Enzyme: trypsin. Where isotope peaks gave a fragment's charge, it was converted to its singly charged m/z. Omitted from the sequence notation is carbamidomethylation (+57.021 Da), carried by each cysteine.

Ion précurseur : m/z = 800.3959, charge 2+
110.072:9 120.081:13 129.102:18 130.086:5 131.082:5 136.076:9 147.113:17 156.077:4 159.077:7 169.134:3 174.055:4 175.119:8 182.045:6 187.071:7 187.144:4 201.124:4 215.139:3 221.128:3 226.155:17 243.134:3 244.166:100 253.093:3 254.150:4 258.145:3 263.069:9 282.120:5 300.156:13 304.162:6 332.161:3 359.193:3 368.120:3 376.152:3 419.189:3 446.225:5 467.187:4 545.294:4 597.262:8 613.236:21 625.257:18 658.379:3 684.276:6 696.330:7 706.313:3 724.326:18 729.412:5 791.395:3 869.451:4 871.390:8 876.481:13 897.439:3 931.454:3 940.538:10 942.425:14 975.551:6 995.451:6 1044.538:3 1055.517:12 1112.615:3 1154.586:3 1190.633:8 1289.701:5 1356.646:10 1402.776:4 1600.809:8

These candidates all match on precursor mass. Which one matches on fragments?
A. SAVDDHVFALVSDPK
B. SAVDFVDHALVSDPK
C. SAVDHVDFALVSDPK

Answer: A

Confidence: high, 90%
Assigned peaks: 147.113 [y1], 244.166 [y2], 359.193 [y3], 446.225 [y4], 545.294 [y5], 658.379 [y6], 729.412 [y7], 876.481 [y8], 975.551 [y9], 1112.615 [y10], 159.077 [b2], 258.145 [b3], 625.257 [b6], 724.326 [b7], 871.390 [b8], 942.425 [b9], 1055.517 [b10], 1154.586 [b11], 1356.646 [b13], 129.102 [y1-H2O], 130.086 [y1-NH3], 226.155 [y2-H2O], 706.313 [b7-H2O], 131.082 [a2], 597.262 [a6], 696.330 [a7], 791.395 [precursor-H2O 2+], 253.093 [int. DH], 368.120 [int. DDH], 467.187 [int. VDDH], 110.072 [Imm-H], 120.081 [Imm-F]